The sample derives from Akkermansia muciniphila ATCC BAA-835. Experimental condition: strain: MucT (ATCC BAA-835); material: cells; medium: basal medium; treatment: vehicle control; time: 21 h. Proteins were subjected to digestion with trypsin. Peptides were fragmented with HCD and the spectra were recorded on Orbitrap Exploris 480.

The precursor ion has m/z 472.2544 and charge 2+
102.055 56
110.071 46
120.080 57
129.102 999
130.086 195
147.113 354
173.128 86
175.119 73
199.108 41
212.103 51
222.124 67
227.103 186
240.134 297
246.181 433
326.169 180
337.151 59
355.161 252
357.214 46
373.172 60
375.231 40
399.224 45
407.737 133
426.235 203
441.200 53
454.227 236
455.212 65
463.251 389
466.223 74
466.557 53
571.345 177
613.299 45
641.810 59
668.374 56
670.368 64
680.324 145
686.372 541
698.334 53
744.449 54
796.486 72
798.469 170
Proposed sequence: EKDVPEVK, 0.90
Modifications: none
Calculated mass: 942.5022 Da
Mass error: -8.4 ppm
Share of listed intensity explained: 79%
Backbone bonds with an ion: 5 of 7
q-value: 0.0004
Taxon: Akkermansia muciniphila
Ion assignments: 147.11 -> y1 | 246.18 -> y2 | 571.35 -> y5 | 686.37 -> y6 | 407.74 -> y7++ | 373.17 -> b3 | 698.33 -> b6 | 129.10 -> y1-H2O | 130.09 -> y1-NH3 | 357.21 -> y3-H2O | 399.22 -> y7-NH3++ | 240.13 -> b2-H2O | 355.16 -> b3-H2O | 454.23 -> b4-H2O | 455.21 -> b4-NH3 | 680.32 -> b6-H2O | 102.06 -> a1 | 463.25 -> p-H2O++ | 199.11 -> int PE-CO | 227.10 -> int PE | 326.17 -> int VPE | 441.20 -> int DVPE